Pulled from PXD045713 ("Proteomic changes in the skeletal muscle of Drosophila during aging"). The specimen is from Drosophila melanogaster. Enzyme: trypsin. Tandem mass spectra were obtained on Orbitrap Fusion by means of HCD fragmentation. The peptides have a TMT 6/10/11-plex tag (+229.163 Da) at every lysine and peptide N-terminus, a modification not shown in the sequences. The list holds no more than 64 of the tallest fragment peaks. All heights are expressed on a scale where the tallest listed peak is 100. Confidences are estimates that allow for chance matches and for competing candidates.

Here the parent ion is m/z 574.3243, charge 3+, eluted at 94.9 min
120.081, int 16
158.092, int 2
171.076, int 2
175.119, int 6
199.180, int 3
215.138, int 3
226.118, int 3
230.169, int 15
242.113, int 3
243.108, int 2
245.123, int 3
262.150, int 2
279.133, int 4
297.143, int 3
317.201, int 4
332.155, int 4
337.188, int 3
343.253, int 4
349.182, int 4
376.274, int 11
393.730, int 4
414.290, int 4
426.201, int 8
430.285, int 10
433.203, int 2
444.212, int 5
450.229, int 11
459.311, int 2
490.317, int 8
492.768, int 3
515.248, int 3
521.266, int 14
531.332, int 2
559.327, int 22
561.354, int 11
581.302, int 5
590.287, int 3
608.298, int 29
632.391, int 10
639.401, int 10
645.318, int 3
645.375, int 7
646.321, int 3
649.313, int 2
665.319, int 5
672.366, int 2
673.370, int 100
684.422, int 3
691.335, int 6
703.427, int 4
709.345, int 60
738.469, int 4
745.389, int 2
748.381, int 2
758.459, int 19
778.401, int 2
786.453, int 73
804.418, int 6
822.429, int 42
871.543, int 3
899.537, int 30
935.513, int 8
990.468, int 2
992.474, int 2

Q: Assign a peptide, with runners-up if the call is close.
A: SLENLLITSATSSR, probability 0.99

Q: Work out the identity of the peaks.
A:
158.092 y1-NH3
175.119 y1
215.138 int(IT)
230.169 cleaved tag
245.123 y2-NH3
262.150 y2
317.201 b1
332.155 y3-NH3
349.182 y3
430.285 b2
433.203 y4-NH3
450.229 y4
521.266 y5
531.332 a3
559.327 b3
590.287 y6-H2O
608.298 y6
645.375 a4
673.370 b4
691.335 y7-H2O
709.345 y7
758.459 a5
786.453 b5
804.418 y8-H2O
822.429 y8
871.543 a6
899.537 b6
935.513 y9

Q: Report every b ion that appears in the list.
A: b1, b2, b3, b4, b5 and b6.

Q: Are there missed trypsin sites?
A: The peptide contains none.

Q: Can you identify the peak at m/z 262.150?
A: m/z 262.150: y2, the last 2 residues (SR), charge 1+.

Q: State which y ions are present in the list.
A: y1, y2, y3, y4, y5, y6, y7, y8 and y9.